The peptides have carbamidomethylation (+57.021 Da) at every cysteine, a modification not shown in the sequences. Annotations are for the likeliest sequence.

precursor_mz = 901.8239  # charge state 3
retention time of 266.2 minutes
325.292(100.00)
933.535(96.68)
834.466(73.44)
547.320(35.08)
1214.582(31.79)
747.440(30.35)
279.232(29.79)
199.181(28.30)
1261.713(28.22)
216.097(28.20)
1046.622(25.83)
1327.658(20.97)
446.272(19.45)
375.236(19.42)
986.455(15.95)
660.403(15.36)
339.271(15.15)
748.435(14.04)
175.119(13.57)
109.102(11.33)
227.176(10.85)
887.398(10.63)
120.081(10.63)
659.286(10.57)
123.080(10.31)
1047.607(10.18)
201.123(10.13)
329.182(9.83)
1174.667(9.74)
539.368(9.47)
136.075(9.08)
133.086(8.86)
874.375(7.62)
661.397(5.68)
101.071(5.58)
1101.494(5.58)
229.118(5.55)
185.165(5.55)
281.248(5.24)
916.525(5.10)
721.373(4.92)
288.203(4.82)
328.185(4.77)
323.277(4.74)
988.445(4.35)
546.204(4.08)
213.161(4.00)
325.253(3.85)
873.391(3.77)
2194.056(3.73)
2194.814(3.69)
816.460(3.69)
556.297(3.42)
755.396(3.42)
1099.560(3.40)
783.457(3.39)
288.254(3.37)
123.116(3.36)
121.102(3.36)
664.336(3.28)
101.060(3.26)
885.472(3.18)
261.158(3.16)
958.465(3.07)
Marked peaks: y9 (933.535); y8 (834.466); y5 (547.320); y7 (747.440); internal LI-CO (199.181); internal TN (216.097); y10 (1046.622); y4 (446.272); y3 (375.236); y6 (660.403); y1 (175.119); internal LI (227.176); internal SI (201.123); internal TNL (329.182); imm Y (136.075); imm Q (101.071); internal IV-CO (185.165); y2 (288.203); internal IV (213.161); y8-H2O (816.460); b8-NH3 (958.465)
Possible identities:
#1 ERPTYTNLNRLIGQIVSSITASLR as its M+1 isotope (prob. 60%)
#2 ERPTYTNLN(deam)RLIGQIVSSITASLR (prob. 10%)
#3 ERPTYTN(deam)LNRLIGQIVSSITASLR (prob. 10%)
#4 something else (prob. 20%)
Precursor neutral mass: 2702.450 Da (M+1 peak)

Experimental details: Material from Homo sapiens was analysed. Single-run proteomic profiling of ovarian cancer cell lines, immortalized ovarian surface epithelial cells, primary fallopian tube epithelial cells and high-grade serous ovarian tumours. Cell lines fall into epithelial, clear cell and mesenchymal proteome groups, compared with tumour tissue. Which fragmentation method? HCD.